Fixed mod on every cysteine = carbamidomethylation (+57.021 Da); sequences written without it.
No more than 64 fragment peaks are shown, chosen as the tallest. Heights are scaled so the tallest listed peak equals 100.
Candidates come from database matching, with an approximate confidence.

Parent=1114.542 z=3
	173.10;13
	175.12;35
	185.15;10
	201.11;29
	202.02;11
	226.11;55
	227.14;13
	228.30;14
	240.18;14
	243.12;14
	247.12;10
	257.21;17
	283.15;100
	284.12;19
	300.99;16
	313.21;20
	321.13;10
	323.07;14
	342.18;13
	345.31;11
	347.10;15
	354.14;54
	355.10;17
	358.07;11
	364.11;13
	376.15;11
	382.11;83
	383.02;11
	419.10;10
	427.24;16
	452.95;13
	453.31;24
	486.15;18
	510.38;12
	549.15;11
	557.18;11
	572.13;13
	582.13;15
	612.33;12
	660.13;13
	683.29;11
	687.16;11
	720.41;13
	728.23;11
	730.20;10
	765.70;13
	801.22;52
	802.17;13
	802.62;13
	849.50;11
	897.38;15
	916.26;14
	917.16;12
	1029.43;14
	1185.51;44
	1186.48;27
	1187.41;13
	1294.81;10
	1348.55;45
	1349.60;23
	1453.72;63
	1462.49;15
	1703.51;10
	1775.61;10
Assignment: AN(-nh3)GGVAEMDKINQQKAELLYGVIDNSDFYR
Estimated probability: 70%
Other contenders: something unlisted - 30%
Measured neutral mass: 3340.604 Da
Fragment annotation:
175.12  y1
226.11  b3
243.12  y3 2+
283.15  b4
321.13  y2-NH3
354.14  a5
364.11  b5-H2O
382.11  b5
383.02  b5 isotope
453.31  b6
582.13  b7
687.16  y5
720.41  b14 2+ or y18 3+
801.22  y6
802.17  y6 isotope
916.26  y7
1029.43  y8
1185.51  y10
1186.48  y10 isotope
1348.55  y11
1349.60  y11 isotope

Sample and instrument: Source organism: Escherichia coli. Conditions of this sample: material: cells. Protein digestion was performed with trypsin. The peptides were measured on Orbitrap Fusion Lumos. Fragment masses are of low resolution, good to about 0.5 m/z.